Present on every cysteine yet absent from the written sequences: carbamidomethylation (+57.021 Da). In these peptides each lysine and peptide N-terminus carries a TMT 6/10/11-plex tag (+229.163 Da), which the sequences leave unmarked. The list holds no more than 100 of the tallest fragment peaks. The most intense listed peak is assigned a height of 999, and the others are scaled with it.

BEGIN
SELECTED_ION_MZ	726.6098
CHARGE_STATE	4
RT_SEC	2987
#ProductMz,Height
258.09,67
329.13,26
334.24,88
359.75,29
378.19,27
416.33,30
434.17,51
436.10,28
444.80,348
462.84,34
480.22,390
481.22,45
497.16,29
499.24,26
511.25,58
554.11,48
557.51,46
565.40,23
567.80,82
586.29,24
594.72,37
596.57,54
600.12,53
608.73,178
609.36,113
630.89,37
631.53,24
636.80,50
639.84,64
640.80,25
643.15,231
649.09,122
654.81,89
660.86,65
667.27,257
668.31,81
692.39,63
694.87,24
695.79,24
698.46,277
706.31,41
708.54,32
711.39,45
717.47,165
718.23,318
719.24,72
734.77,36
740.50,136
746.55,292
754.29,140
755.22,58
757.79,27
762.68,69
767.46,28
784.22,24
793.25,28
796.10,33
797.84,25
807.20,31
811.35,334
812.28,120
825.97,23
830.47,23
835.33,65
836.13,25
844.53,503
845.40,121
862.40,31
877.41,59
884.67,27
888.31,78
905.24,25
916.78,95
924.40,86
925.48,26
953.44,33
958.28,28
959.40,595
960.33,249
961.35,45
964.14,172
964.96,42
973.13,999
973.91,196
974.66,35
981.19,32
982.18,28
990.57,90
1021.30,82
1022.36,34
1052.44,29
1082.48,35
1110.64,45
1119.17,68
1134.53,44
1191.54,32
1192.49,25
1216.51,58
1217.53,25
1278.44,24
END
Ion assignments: y3 +GPR at 329.13; y5 +PA at 497.16; y7 +P(ox)G at 667.27; y7^2+ at 334.24; y8 +S at 754.29; y9 +G at 811.35; y10 +I at 924.40; y12 +GA at 1052.44; y14^2+ +QQ at 654.81; y17^2+ +PAG at 767.46; y19^2+ +PG at 844.53; y21^2+ +GS at 916.78; y22^2+ +P(ox) at 973.13; b2 +GF at 434.17; b5 +P(ox)GN at 718.23; b7 +P(ox)G at 888.31; b7^2+ at 444.80; b8 +A at 959.40; b11 +P(ox)GS at 1216.51; b11^2+ at 608.73; b20^2+ at 990.57; y22-18^2+ at 964.14; b4-18 at 586.29; y5-17 or b8^2+ at 480.22; y7 iso1 at 668.31; b5 iso1 at 719.24; y8 iso1 at 755.22; y9 iso1 at 812.28; y10 iso1 at 925.48; b8 iso1 at 960.33; b11 iso1 at 1217.53
Proposed peptide: GFP(ox)GNP(ox)GAP(ox)GSPGPAGQQGAIGSP(ox)GPAGPR
Certainty: 0.70
Competing matches: n/a

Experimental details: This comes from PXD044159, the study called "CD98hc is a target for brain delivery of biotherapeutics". The origin of the sample is Homo sapiens. The digest was prepared with trypsin. Fragmentation: CID; instrument: Orbitrap Fusion. Fragment masses are of low resolution, good to about 0.5 m/z.